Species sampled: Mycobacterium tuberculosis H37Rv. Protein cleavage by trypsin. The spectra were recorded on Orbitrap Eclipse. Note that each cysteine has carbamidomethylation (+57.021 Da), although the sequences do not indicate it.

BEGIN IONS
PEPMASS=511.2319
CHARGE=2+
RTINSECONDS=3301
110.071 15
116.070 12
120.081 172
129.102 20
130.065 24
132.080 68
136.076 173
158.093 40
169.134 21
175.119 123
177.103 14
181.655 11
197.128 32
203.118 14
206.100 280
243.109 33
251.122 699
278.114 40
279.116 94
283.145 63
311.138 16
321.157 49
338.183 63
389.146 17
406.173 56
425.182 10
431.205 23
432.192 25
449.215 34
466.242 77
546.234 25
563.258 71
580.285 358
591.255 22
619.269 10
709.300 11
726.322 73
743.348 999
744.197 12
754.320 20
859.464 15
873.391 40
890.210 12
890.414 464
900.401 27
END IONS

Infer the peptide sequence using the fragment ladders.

Precursor neutral mass is 1020.449 Da (m/z 511.2319, charge state 2+).

The y ions, taken from the C-terminus, build up from water plus a proton (19.018):
y1 175.119: +156.101 = R
y2 338.183: +163.064 = Y
y3 466.242: +128.059 = Q
y4 580.285: +114.043 = N
y5 743.348: +163.063 = Y
y6 890.414: +147.066 = F
Mass difference, last y ion to MH+: 131.04 = M

Spectrum assigned to MFYNQYR (calc. 1020.449 Da).

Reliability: 0.99
Peak assignments:
120.081 F immonium
136.076 Y immonium
158.093 y1-NH3
175.119 y1
243.109 internal NQ
251.122 a2
278.114 internal YN
279.116 b2
283.145 internal FY-CO
311.138 internal FY
321.157 y2-NH3
338.183 y2
406.173 internal YNQ
425.182 internal FYN
449.215 y3-NH3
466.242 y3
563.258 y4-NH3
580.285 y4
726.322 y5-NH3
743.348 y5
873.391 y6-NH3
890.414 y6